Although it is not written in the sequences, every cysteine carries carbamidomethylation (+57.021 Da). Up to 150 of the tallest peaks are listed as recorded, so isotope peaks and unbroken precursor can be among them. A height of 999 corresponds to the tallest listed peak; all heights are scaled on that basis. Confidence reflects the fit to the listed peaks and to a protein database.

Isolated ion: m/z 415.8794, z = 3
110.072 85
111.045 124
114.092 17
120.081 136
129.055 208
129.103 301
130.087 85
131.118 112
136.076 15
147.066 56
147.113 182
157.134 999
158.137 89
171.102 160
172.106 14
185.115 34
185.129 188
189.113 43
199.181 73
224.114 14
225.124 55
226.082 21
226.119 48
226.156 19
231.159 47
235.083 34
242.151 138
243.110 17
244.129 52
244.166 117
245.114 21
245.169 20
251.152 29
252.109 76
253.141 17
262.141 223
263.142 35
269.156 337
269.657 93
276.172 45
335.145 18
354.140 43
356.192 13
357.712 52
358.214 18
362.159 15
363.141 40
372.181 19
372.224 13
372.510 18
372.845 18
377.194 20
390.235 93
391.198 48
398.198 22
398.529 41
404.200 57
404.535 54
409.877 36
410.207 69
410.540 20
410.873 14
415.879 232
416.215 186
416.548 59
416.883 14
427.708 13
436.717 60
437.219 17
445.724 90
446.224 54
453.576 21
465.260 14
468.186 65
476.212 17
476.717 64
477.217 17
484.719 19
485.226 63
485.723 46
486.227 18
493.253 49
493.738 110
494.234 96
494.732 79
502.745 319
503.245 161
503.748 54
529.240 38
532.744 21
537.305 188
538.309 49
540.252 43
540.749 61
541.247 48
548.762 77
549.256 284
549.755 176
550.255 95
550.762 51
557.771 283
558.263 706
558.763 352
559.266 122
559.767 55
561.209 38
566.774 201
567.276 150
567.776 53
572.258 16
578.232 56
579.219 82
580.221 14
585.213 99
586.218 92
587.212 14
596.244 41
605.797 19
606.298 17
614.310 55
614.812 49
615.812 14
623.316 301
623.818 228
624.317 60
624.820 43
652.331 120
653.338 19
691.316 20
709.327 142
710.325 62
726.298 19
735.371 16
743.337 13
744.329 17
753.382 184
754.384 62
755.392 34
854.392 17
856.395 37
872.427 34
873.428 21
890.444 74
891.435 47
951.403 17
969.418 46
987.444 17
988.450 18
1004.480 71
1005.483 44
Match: LQNHTDFKDK, secure
Calculated monoisotopic mass: 1244.6149 Da; Backbone bonds with an ion: 9 of 9; From protein: Histone-arginine methyltransferase CARM1 (CARM1, Q86X55); Location: 177-186; Species: Homo sapiens; Precursor neutral mass: 1244.616 Da; Order not fixed by the main ion series: none
Assignments:
m/z 110.072: imm H
m/z 120.081: imm F
m/z 129.103: y1-H2O
m/z 130.087: y1-NH3
m/z 147.113: y1
m/z 224.114: internal-NH-CO
m/z 225.124: b2-NH3
m/z 242.151: b2
m/z 243.110: internal-QN
m/z 244.129: y2-H2O
m/z 245.114: y2-NH3
m/z 252.109: internal-NH
m/z 262.141: y2
m/z 263.142: y2 13C
m/z 269.156: y4++
m/z 269.657: y4++ 13C
m/z 276.172: internal-FK
m/z 354.140: internal-HTD
m/z 356.192: b3
m/z 372.224: y3-H2O
m/z 377.194: y6++
m/z 390.235: y3
m/z 391.198: internal-DFK
m/z 409.877: precursor-H2O+++
m/z 410.207: precursor-NH3+++
m/z 410.540: precursor-NH3+++ 13C
m/z 410.873: precursor-NH3+++ 13C2
m/z 415.879: precursor+++
m/z 416.215: precursor+++ 13C
m/z 416.548: precursor+++ 13C2
m/z 416.883: precursor+++ 13C3
m/z 436.717: y7-H2O++
m/z 437.219: y7-H2O++ 13C
m/z 445.724: y7++
m/z 446.224: y7++ 13C
m/z 465.260: a4
m/z 468.186: internal-NHTD
m/z 493.253: b4
m/z 493.738: y8-H2O++
m/z 502.745: y8++
m/z 503.245: y8++ 13C
m/z 503.748: y8++ 13C2
m/z 537.305: y4
m/z 538.309: y4 13C
m/z 557.771: y9-H2O++
m/z 558.263: y9-NH3++
m/z 558.763: y9-NH3++ 13C
m/z 559.266: y9-NH3++ 13C2
m/z 559.767: y9-NH3++ 13C3
m/z 566.774: y9++
m/z 567.276: y9++ 13C
m/z 567.776: y9++ 13C2
m/z 623.316: precursor++
m/z 623.818: precursor++ 13C
m/z 624.317: precursor++ 13C2
m/z 624.820: precursor++ 13C3
m/z 652.331: y5
m/z 653.338: y5 13C
m/z 691.316: b6-H2O
m/z 709.327: b6
m/z 710.325: b6 13C
m/z 735.371: y6-H2O
m/z 753.382: y6
m/z 754.384: y6 13C
m/z 755.392: y6 13C2
m/z 856.395: b7
m/z 872.427: y7-H2O
m/z 873.428: y7-H2O 13C
m/z 890.444: y7
m/z 1004.480: y8
m/z 1005.483: y8 13C

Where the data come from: This one is from Homo sapiens. The technique used to fragment the peptides was HCD.